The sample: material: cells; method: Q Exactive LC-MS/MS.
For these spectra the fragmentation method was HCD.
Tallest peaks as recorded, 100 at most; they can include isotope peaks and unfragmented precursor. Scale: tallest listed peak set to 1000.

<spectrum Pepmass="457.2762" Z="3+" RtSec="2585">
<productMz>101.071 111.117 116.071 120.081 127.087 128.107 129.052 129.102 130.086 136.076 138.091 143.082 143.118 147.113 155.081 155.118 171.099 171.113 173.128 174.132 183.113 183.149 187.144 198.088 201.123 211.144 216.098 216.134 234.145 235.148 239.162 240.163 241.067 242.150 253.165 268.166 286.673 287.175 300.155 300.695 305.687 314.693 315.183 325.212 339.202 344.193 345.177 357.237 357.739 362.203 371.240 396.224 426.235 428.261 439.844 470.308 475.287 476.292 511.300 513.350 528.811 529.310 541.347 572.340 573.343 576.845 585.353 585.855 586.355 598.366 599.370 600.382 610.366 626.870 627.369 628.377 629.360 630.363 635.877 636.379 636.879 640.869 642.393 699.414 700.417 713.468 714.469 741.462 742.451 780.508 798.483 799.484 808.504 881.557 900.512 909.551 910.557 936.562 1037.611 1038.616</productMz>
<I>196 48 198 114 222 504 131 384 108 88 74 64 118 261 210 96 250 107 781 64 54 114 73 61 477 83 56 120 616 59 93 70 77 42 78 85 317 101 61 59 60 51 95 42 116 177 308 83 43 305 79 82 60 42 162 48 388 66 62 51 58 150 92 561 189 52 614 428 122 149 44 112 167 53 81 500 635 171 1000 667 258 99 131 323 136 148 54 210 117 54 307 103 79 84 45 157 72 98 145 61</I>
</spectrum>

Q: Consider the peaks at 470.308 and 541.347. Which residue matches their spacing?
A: A gap of 71.039 fits alanine (A), residue mass 71.037.

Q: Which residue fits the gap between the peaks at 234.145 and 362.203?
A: The spacing comes out at 128.058. That corresponds to glutamine (Q), residue mass 128.059.

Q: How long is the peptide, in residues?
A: The peptide has 13 residues.

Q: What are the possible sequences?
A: VTIRASLGPLQSK, probability 99%

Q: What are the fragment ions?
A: 101.07 [Imm-Q], 127.09 [int(GP-28)], 129.10 [y1-18], 130.09 [y1-17], 143.12 [int(LG-28)], 147.11 [y1], 155.08 [int(GP)], 171.11 [int(LG)], 173.13 [a2], 174.13 [a2 isotope], 183.11 [b2-18], 183.15 [int(PL-28)], 198.09 [int(QS-18)], 201.12 [b2], 211.14 [int(PL)], 216.10 [int(QS)], 216.13 [y2-18], 234.15 [y2], 235.15 [y2 isotope], 242.15 [int(LQ)], 268.17 [int(LGP)], 286.67 [y5(2+)], 287.18 [y5(2+) isotope], 305.69 [b6-18(2+)], 314.69 [b6(2+)], 315.18 [y6(2+)], 339.20 [int(PLQ)], 344.19 [y3-18], 345.18 [y3-17], 362.20 [y3], 371.24 [int(TIR)], 396.22 [int(GPLQ)], 426.24 [int(PLQS)], 428.26 [int(IRAS)], 470.31 [b4], 475.29 [y4], 476.29 [y4 isotope], 513.35 [a5], 528.81 [y10(2+)], 541.35 [b5], 572.34 [y5], 573.34 [y5 isotope], 576.85 [y11-17(2+)], 585.35 [y11(2+)], 585.86 [y11(2+) isotope], 586.36 [y11(2+) 2nd isotope], 600.38 [a6], 610.37 [b6-18], 626.87 [y12-18(2+)], 627.37 [y12-17(2+)], 628.38 [b6], 629.36 [y6], 630.36 [y6 isotope], 635.88 [y12(2+)], 636.38 [y12(2+) isotope], 636.88 [y12(2+) 2nd isotope], 713.47 [a7], 714.47 [a7 isotope], 741.46 [b7], 742.45 [y7], 798.48 [b8], 799.48 [b8 isotope], 900.51 [y9]